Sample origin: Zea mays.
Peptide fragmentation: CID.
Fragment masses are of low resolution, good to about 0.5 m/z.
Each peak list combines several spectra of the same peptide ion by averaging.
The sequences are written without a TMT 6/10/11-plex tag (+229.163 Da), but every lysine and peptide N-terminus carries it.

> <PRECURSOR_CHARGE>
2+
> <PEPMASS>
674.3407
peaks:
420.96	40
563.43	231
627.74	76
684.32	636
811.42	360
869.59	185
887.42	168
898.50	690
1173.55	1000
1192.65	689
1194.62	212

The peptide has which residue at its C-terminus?
R, arginine.

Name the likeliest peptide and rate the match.
  GYSFTTSAER (99%)

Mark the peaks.
563.43  y5
811.42  y7 +FT
898.50  y8 +S
684.32  b4
1173.55  b9

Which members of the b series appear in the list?
b4 and b9.

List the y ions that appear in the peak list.
y5, y7 and y8.